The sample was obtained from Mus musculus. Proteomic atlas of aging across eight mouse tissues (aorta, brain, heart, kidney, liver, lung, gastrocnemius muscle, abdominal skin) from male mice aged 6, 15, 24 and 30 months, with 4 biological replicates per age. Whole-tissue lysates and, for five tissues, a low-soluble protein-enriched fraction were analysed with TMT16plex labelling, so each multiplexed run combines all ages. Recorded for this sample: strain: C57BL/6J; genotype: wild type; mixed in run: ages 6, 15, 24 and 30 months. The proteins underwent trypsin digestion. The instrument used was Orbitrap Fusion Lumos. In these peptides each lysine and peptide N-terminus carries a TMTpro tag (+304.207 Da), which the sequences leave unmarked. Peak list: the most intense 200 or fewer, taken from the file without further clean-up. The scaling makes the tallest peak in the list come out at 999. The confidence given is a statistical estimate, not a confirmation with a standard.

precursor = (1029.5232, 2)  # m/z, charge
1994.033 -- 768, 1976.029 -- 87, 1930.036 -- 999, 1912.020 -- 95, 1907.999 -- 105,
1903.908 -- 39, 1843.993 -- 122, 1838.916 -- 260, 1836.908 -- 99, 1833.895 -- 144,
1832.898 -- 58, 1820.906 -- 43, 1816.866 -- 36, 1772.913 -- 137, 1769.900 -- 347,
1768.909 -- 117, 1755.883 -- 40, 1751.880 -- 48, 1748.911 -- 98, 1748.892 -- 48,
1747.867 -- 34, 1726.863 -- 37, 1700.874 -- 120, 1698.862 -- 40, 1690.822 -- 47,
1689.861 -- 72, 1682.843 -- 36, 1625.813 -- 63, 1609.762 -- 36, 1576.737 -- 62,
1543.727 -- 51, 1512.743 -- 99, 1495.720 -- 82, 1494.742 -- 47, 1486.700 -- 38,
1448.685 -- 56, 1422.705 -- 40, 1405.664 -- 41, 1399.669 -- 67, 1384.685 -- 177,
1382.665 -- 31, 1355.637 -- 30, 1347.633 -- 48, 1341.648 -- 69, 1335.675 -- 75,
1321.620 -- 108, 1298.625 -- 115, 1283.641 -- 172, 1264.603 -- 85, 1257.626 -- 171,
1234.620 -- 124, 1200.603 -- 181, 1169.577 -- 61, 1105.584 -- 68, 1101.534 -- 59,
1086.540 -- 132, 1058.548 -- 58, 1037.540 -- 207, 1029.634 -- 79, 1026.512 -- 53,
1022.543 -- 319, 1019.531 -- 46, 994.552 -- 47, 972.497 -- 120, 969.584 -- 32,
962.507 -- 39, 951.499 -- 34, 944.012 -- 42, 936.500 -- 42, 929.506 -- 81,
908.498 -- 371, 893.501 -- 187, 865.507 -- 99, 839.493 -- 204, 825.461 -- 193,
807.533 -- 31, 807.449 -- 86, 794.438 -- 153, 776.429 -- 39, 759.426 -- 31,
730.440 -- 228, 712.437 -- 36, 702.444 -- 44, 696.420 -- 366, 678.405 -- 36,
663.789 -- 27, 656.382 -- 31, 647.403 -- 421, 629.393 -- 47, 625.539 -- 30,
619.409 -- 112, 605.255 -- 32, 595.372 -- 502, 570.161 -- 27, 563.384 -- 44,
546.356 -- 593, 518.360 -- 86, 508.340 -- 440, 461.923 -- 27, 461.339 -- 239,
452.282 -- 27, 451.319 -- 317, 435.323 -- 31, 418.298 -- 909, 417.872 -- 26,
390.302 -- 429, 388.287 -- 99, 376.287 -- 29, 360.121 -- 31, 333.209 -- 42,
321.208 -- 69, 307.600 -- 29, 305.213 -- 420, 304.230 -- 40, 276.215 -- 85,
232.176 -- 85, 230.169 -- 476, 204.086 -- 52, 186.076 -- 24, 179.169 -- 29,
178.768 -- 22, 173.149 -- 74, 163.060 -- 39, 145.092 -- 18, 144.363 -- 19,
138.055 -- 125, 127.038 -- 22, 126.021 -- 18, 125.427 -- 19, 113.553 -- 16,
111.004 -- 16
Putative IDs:
1. LQTM(ox)YEM(ox)ETSGK (99%)
Elemental formula: C75[13C]14H146N16[15N]4O30S2; Monoisotopic mass: 2057.0306 Da; Matched intensity: 47%; Backbone bonds with an ion: 11 of 11; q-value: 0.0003; Source protein: Mitochondrial ornithine transporter 1 (Slc25a15, Q9WVD5); Taxon: Mus musculus; Precursor neutral mass: 2057.032 Da; Order not shown by the fragments: none
Identified fragments:
- 305.213: whole tag
- 390.302: a1
- 418.298: b1
- 451.319: y1
- 508.340: y2
- 518.360: a2
- 546.356: b2
- 595.372: y3
- 619.409: a3
- 629.393: b3-H2O
- 647.403: b3
- 678.405: y4-H2O
- 696.420: y4
- 730.440: b4-CH4SO
- 776.429: b4-H2O
- 794.438: b4
- 807.449: y5-H2O
- 825.461: y5
- 893.501: b5-CH4SO
- 908.498: y6-CH4SO
- 972.497: y6
- 1022.543: b6-CH4SO
- 1037.540: y7-CH4SO
- 1058.548: a6
- 1086.540: b6
- 1101.534: y7
- 1169.577: b7-CH4SO
- 1200.603: y8-CH4SO
- 1264.603: y8
- 1298.625: b8-CH4SO
- 1347.633: y9-CH4SO
- 1399.669: b9-CH4SO
- 1448.685: y10-CH4SO
- 1486.700: b10-CH4SO
- 1543.727: b11-CH4SO
- 1576.737: y11-CH4SO